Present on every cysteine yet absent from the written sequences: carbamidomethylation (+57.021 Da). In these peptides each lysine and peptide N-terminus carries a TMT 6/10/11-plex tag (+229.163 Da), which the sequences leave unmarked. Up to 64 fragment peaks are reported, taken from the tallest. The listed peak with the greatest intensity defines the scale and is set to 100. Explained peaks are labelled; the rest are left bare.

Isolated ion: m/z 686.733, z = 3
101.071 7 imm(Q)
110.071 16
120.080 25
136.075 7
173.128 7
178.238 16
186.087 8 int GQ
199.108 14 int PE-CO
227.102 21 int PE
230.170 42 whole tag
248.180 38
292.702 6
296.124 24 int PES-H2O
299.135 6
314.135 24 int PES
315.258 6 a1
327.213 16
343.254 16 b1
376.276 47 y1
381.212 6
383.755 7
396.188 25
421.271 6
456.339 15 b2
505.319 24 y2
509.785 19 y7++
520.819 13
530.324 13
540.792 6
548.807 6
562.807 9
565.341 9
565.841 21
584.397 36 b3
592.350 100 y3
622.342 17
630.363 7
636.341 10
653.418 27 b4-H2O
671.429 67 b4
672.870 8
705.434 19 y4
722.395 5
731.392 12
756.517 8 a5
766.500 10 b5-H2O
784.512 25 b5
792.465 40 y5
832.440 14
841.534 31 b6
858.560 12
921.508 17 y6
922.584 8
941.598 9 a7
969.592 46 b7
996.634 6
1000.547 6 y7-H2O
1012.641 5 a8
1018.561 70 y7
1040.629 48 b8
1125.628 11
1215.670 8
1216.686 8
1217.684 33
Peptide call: LLQSIGQAPESISEK
Estimated confidence: high
Other candidates: none
Modifications: only the fixed ones; Monoisotopic mass: 2057.1774 Da; Share of listed intensity explained: 67%; Backbone bonds with an ion: 14 of 14; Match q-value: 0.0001; Source protein: NEDD8-activating enzyme E1 regulatory subunit (NAE1, A0ABI7W4F6); Location: 344-358; Measured neutral mass: 2057.177 Da

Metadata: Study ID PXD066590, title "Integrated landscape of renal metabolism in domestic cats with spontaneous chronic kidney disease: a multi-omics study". The biological material was derived from Felis catus. Digestion protease: trypsin. Instrument: Orbitrap Fusion Lumos.